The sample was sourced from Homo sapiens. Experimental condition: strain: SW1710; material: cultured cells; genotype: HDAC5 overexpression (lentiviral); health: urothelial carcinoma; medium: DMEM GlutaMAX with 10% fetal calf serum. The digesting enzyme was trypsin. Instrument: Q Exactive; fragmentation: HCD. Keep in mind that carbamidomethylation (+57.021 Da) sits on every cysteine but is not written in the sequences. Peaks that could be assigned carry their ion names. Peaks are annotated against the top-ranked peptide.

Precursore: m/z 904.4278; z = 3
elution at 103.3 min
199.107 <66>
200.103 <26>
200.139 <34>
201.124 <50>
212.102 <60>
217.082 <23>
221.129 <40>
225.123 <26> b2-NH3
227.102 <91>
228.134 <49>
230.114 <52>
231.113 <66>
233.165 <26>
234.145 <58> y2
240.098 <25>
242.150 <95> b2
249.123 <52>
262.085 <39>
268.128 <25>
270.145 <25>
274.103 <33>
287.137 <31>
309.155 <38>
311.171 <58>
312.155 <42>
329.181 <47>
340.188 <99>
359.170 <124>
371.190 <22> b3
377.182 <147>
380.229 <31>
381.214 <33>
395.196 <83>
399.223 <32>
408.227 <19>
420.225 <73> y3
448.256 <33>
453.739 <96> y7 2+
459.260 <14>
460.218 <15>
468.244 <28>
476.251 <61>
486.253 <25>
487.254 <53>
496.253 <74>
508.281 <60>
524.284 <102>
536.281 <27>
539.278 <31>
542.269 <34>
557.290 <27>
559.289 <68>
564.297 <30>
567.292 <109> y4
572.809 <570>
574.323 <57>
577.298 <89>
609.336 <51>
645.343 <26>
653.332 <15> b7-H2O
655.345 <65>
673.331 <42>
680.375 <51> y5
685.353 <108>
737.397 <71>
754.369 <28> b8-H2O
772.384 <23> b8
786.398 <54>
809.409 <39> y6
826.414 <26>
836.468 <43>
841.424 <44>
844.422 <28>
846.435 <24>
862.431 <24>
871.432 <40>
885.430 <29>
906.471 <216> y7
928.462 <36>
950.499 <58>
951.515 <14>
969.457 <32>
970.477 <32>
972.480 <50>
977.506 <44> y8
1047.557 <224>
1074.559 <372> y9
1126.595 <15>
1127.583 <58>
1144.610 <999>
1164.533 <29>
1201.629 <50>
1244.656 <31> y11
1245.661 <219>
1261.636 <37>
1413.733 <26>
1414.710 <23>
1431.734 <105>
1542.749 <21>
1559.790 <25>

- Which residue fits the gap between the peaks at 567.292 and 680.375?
  Observed difference: 113.083. Matching residue: leucine or isoleucine (L/I). Residue mass: 113.084.

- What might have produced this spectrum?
  LQEGGSVTMTCSSEGLPAPEIFWSK (confidence 99%)